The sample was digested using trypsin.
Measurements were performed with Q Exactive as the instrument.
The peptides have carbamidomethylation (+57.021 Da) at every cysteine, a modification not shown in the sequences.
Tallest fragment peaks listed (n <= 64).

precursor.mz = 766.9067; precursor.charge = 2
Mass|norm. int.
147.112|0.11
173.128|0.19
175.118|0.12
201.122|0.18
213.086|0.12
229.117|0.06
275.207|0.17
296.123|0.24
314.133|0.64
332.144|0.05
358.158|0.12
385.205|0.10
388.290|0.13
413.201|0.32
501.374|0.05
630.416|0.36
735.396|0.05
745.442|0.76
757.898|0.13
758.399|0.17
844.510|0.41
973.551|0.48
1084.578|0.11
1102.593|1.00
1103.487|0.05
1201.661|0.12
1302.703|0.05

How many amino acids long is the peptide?
A total of 13 residues.

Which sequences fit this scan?
ETTVEEVN[+0.9840]EILKK
Estimated probability: 0.99
Close rivals: -

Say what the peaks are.
147.11 y1 | 173.13 int. TV-CO | 201.12 int. TV | 213.09 b2-H2O | 229.12 int. VE | 275.21 y2 | 314.13 b3-H2O | 332.14 b3 | 358.16 int. VEE | 388.29 y3 | 413.20 b4-H2O | 501.37 y4 | 630.42 y5 | 745.44 y6 | 757.90 p-H2O 2+ | 758.40 p-H2O 2+ iso1 | 844.51 y7 | 973.55 y8 | 1084.58 y9-H2O | 1102.59 y9 | 1201.66 y10 | 1302.70 y11